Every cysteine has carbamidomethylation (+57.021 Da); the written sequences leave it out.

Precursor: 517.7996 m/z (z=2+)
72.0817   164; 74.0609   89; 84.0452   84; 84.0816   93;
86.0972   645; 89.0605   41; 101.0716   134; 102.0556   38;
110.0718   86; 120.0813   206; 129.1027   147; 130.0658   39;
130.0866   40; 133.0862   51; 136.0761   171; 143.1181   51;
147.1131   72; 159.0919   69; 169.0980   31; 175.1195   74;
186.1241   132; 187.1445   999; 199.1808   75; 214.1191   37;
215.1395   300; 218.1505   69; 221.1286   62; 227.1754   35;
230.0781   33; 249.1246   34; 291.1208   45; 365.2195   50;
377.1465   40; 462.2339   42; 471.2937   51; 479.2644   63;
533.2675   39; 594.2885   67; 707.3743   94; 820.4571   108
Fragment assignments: a2+ 187.14, L/I immonium 86.10, b2+ 215.14, F immonium 120.08, y1-H2O+ 129.10, y7+ 820.46, y6+ 707.37, K-NH3 immonium 84.08, a1+ 74.06, internal LL-CO 199.18, y1+ 147.11, y2+ 218.15, y5+ 594.29, y4+ 479.26, y3+ 365.22, y4-NH3+ 462.23, internal DNF 377.15, y1-NH3+ 130.09, internal LL 227.18, internal DN 230.08
Best candidate: TLLLDNFAK (99%)
Molecular formula: C48H79N11O14
Theoretical neutral mass: 1033.5808 Da
Cleavages seen: 7 of 8
Protein's organism: Nitrospira moscoviensis
Order not shown by the fragments: T1-L2

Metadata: The sample under study is from Nitrospira moscoviensis. Experimental condition: strain: M-1; genome: NZ_CP011801.1; material: cells; medium: NOB mineral salts medium with nitrite; setting: membrane bioreactor, steady state; extract: membrane protein fraction (DDM solubilised). The proteins had been digested by trypsin. The spectra were recorded on Q Exactive.